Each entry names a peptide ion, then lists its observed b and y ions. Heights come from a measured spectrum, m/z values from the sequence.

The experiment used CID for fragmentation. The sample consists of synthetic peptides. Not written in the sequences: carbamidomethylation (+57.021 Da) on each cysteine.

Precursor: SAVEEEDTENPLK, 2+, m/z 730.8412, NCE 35
651.807 ... 100% "y11++"; 1074.495 ... 83% "y9"; 945.452 ... 82% "y8";
471.293 ... 79% "y4"; 1203.538 ... 71% "y10"; 816.410 ... 68% "y7";
357.250 ... 65% "y3"; 1104.433 ... 56% "b10"; 990.390 ... 45% "b9";
701.383 ... 35% "y6"; 600.335 ... 34% "y5"; 645.273 ... 23% "b6";
1314.570 ... 21% "b12"; 516.230 ... 20% "b5"; 861.347 ... 20% "b8";
387.187 ... 18% "b4"; 760.300 ... 17% "b7"; 602.272 ... 13% "y10++";
258.145 ... 13% "b3"; 1302.606 ... 8% "y11"; 1201.485 ... 3% "b11";
260.197 ... 3% "y2"; 687.325 ... 3% "y12++"; 537.751 ... 3% "y9++";
473.230 ... 1% "y8++"; 351.195 ... 1% "y6++"

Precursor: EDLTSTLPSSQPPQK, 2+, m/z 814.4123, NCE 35
868.452 ... 100% "y8"; 760.372 ... 26% "b7"; 469.277 ... 20% "y4";
1159.548 ... 13% "b11"; 981.536 ... 12% "y9"; 1169.616 ... 7% "y11";
1082.584 ... 5% "y10"; 647.288 ... 3% "b6"; 771.400 ... 2% "y7";
1270.664 ... 2% "y12"; 597.336 ... 2% "y5"; 684.367 ... 2% "y6";
1481.712 ... 2% "b14"; 459.209 ... 2% "b4"; 692.378 ... 1% "y13++";
372.224 ... 1% "y3"; 635.836 ... 1% "y12++"; 1031.489 ... 1% "b10";
944.457 ... 1% "b9"; 585.312 ... 1% "y11++"; 546.241 ... 1% "b5";
358.161 ... 1% "b3"; 1256.600 ... 1% "b12"; 857.425 ... 1% "b8";
434.730 ... 1% "y8++"; 245.077 ... 1% "b2"; 1383.748 ... 1% "y13";
386.203 ... 1% "y7++"; 275.171 ... 1% "y2"; 1353.653 ... 1% "b13"

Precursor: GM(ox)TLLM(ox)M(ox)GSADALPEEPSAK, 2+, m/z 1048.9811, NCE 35
757.373 ... 100% "y7"; 1340.589 ... 40% "b13"; 402.235 ... 12% "y4";
870.457 ... 10% "y8"; 1695.727 ... 9% "b16"; 941.494 ... 7% "y9";
1565.682 ... 6% "y15"; 1271.611 ... 5% "y13"; 531.277 ... 5% "y5";
1566.685 ... 5% "b15"; 1227.505 ... 4% "b12"; 1127.558 ... 4% "y11";
1418.647 ... 4% "y14"; 1156.468 ... 4% "b11"; 1214.590 ... 3% "y12";
1678.766 ... 3% "y16"; 1056.521 ... 2% "y10"; 946.953 ... 2% "y18++";
532.280 ... 2% "b5"; 896.429 ... 2% "y17++"; 970.404 ... 1% "b9";
783.345 ... 1% "y15++"; 883.372 ... 1% "b8"; 660.320 ... 1% "y6";
679.315 ... 1% "b6"; 839.887 ... 1% "y16++"; 826.351 ... 1% "b7";
1020.470 ... 1% "y19++"; 1950.849 ... 1% "b19"; 709.827 ... 1% "y14++";
1879.812 ... 1% "b18"; 1437.642 ... 1% "b14"; 1791.850 ... 1% "y17";
419.196 ... 1% "b4"; 1041.441 ... 1% "b10"; 564.283 ... 1% "y11++";
305.182 ... 1% "y3"; 1792.780 ... 1% "b17"; 607.799 ... 1% "y12++"

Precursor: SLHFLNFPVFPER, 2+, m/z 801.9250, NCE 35
744.404 ... 100% "y6"; 701.867 ... 85% "y11++"; 1005.515 ... 71% "y8";
859.446 ... 68% "b7"; 1118.599 ... 59% "y9"; 1265.668 ... 50% "y10";
891.472 ... 45% "y7"; 1202.636 ... 43% "b10"; 401.214 ... 43% "y3";
598.335 ... 29% "b5"; 712.378 ... 27% "b6"; 485.251 ... 25% "b4";
338.182 ... 23% "b3"; 548.283 ... 23% "y4"; 1055.567 ... 21% "b9";
1428.731 ... 5% "b12"; 647.351 ... 4% "y5"; 758.409 ... 4% "y12++";
956.499 ... 3% "b8"; 1402.727 ... 2% "y11"; 714.869 ... 2% "b12++";
304.162 ... 1% "y2"; 633.338 ... 1% "y10++"; 1299.688 ... 1% "b11";
503.261 ... 1% "y8++"; 650.348 ... 1% "b11++"; 372.706 ... 1% "y6++";
528.287 ... 1% "b9++"; 446.240 ... 1% "y7++"; 1515.811 ... 1% "y12";
430.227 ... 1% "b7++"

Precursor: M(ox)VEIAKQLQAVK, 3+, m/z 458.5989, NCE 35
564.343 ... 100% "y10++"; 564.808 ... 100% "b10++"; 499.821 ... 27% "y9++";
443.279 ... 23% "y8++"; 613.877 ... 22% "y11++"; 614.342 ... 22% "b11++";
247.111 ... 12% "b2"; 445.277 ... 10% "y4"; 558.361 ... 8% "y5";
376.154 ... 8% "b3"; 407.761 ... 6% "y7++"; 686.420 ... 5% "y6";
560.275 ... 5% "b5"; 317.218 ... 5% "y3"; 343.713 ... 4% "y6++";
688.370 ... 4% "b6"; 147.113 ... 4% "y1"; 489.238 ... 3% "b4";
408.718 ... 3% "b7++"; 344.689 ... 2% "b6++"; 246.181 ... 1% "y2";
279.684 ... 1% "y5++"; 465.260 ... 1% "b8++"; 529.289 ... 1% "b9++";
159.113 ... 1% "y3++"; 814.515 ... 1% "y7"; 223.142 ... 1% "y4++";
816.428 ... 1% "b7"; 885.552 ... 1% "y8"; 1128.608 ... 1% "b10";
929.512 ... 1% "b8"

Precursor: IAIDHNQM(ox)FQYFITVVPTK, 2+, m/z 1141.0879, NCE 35
992.485 ... 100% "y16++"; 345.213 ... 96% "y3"; 444.282 ... 82% "y4";
644.398 ... 67% "y6"; 1067.614 ... 63% "y9"; 904.550 ... 57% "y8";
762.851 ... 54% "b12++"; 1214.562 ... 40% "b10"; 934.972 ... 36% "y15++";
1086.504 ... 34% "b9"; 689.316 ... 34% "b11++"; 792.400 ... 34% "b7";
1637.778 ... 33% "b13"; 1936.963 ... 33% "b16"; 757.482 ... 32% "y7";
939.435 ... 32% "b8"; 1524.694 ... 29% "b12"; 1195.672 ... 27% "y10";
550.298 ... 26% "b5"; 1017.511 ... 24% "b17++"; 819.393 ... 23% "b13++";
1377.626 ... 22% "b11"; 1342.741 ... 21% "y11"; 1617.834 ... 20% "y13";
664.341 ... 20% "b6"; 919.451 ... 18% "b15++"; 866.442 ... 16% "y14++";
543.350 ... 16% "y5"; 1731.877 ... 15% "y14"; 1489.776 ... 14% "y12";
1049.027 ... 12% "y17++"; 1837.894 ... 11% "b15"; 745.392 ... 10% "y12++";
968.985 ... 6% "b16++"; 534.310 ... 5% "y9++"; 598.340 ... 5% "y10++";
809.421 ... 5% "y13++"; 1084.546 ... 4% "y18++"; 413.239 ... 3% "b4";
1738.826 ... 3% "b14"

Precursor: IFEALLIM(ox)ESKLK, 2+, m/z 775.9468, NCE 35
977.570 ... 100% "y8"; 864.486 ... 98% "y7"; 687.408 ... 85% "b6";
751.402 ... 57% "y6"; 645.871 ... 48% "y11++"; 646.352 ... 48% "b11++";
800.492 ... 47% "b7"; 719.405 ... 43% "y12++"; 1090.654 ... 43% "y9";
574.324 ... 40% "b5"; 461.239 ... 33% "b4"; 1161.691 ... 31% "y10";
1291.697 ... 30% "b11"; 1290.734 ... 24% "y11"; 1404.781 ... 23% "b12";
581.349 ... 20% "y10++"; 604.366 ... 20% "y5"; 475.324 ... 19% "y4";
261.160 ... 15% "b2"; 390.202 ... 13% "b3"; 1076.570 ... 10% "b9";
388.292 ... 9% "y3"; 260.197 ... 9% "y2"; 1163.602 ... 9% "b10";
947.527 ... 7% "b8"; 489.289 ... 4% "y8++"; 432.747 ... 1% "y7++";
376.205 ... 1% "y6++"; 1437.802 ... 1% "y12"

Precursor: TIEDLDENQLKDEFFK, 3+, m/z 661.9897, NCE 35
885.415 ... 100% "y14++"; 820.894 ... 22% "y13++"; 707.838 ... 8% "b12++";
763.380 ... 7% "y12++"; 706.838 ... 7% "y11++"; 215.139 ... 6% "b2";
649.325 ... 4% "y10++"; 584.803 ... 3% "y9++"; 650.325 ... 2% "b11++";
941.957 ... 1% "y15++"; 344.182 ... 1% "b3"; 572.293 ... 1% "b5";
459.209 ... 1% "b4"; 441.250 ... 1% "y3"; 687.320 ... 1% "b6";
570.292 ... 1% "y4"; 685.319 ... 1% "y5"; 813.414 ... 1% "y6";
407.211 ... 1% "y6++"; 527.782 ... 1% "y8++"; 816.362 ... 1% "b7";
463.753 ... 1% "y7++"; 294.181 ... 1% "y2"; 1168.600 ... 1% "y9";
926.498 ... 1% "y7"; 1297.642 ... 1% "y10"; 919.428 ... 1% "b15++";
772.360 ... 1% "b13++"; 1058.464 ... 1% "b9"; 845.894 ... 1% "b14++";
1171.548 ... 1% "b10"; 930.405 ... 1% "b8"; 1054.557 ... 1% "y8";
1299.643 ... 1% "b11"; 343.163 ... 1% "y5++"; 1412.669 ... 1% "y11";
221.128 ... 1% "y3++"

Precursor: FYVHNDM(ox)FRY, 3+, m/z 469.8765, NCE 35
549.245 ... 100% "y8++"; 630.777 ... 32% "y9++"; 311.139 ... 13% "b2";
499.711 ... 11% "y7++"; 182.081 ... 10% "y1"; 388.672 ... 8% "b6++";
485.251 ... 7% "y3"; 613.774 ... 5% "b9++"; 861.356 ... 5% "y6";
338.182 ... 4% "y2"; 431.182 ... 3% "y6++"; 374.160 ... 2% "y5++";
547.266 ... 2% "b4"; 410.207 ... 2% "b3"; 747.313 ... 1% "y5";
776.336 ... 1% "b6"; 243.129 ... 1% "y3++"; 661.309 ... 1% "b5";
462.189 ... 1% "b7++"; 316.647 ... 1% "y4++"; 331.158 ... 1% "b5++";
535.724 ... 1% "b8++"; 998.415 ... 1% "y7"; 274.137 ... 1% "b4++";
923.372 ... 1% "b7"

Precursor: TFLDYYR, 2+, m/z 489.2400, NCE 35
729.357 ... 100% "y5"; 249.123 ... 36% "b2"; 616.273 ... 25% "y4";
362.207 ... 9% "b3"; 501.246 ... 6% "y3"; 477.234 ... 4% "b4";
338.182 ... 3% "y2"; 365.182 ... 2% "y5++"; 640.298 ... 1% "b5";
876.425 ... 1% "y6"; 803.361 ... 1% "b6"; 438.716 ... 1% "y6++";
175.119 ... 1% "y1"